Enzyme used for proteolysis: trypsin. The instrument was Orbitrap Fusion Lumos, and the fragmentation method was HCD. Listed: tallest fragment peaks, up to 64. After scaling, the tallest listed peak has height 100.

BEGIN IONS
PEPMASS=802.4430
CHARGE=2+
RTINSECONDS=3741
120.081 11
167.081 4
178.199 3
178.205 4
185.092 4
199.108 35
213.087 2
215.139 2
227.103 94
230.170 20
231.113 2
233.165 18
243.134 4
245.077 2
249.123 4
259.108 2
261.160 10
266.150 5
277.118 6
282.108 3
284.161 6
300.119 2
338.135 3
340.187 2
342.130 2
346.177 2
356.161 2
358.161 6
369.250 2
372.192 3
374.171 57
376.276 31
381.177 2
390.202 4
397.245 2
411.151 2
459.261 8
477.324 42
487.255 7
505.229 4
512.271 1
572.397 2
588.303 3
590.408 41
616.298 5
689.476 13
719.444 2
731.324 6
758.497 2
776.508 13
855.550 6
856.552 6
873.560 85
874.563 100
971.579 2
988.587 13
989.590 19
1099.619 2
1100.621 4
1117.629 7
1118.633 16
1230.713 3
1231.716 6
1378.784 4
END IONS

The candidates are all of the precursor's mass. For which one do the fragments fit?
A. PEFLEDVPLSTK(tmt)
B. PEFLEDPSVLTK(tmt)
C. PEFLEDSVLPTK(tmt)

Chosen: B (PEFLEDPSVLTK(tmt)).

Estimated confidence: confident, 99%
Peak annotations: 376.276 (y1+) | 477.324 (y2+) | 590.408 (y3+) | 689.476 (y4+) | 776.508 (y5+) | 873.560 (y6+) | 988.587 (y7+) | 1117.629 (y8+) | 1230.713 (y9+) | 227.103 (b2+) | 374.171 (b3+) | 487.255 (b4+) | 616.298 (b5+) | 731.324 (b6+) | 572.397 (y3-H2O+) | 758.497 (y5-H2O+) | 855.550 (y6-H2O+) | 1099.619 (y8-H2O+) | 356.161 (b3-H2O+) | 199.108 (a2+) | 346.177 (a3+) | 459.261 (a4+) | 588.303 (a5+) | 167.081 (internal-PS-H2O) | 185.092 (internal-PS) | 213.087 (internal-DP) | 215.139 (internal-LT) | 233.165 (internal-FL-CO) | 243.134 (internal-LE) | 245.077 (internal-ED) | 249.123 (internal-EF-CO) | 259.108 (internal-EF-H2O) | 261.160 (internal-FL) | 266.150 (internal-PSV-H2O) | 277.118 (internal-EF) | 282.108 (internal-DPS-H2O) | 284.161 (internal-PSV) | 300.119 (internal-DPS) | 342.130 (internal-EDP) | 358.161 (internal-LED) | 372.192 (internal-EFL-H2O) | 390.202 (internal-EFL) | 397.245 (internal-PSVL) | 505.229 (internal-FLED) | 120.081 (immonium F) | 230.170 (intact tag) | 856.552 (y6-H2O+ M+1)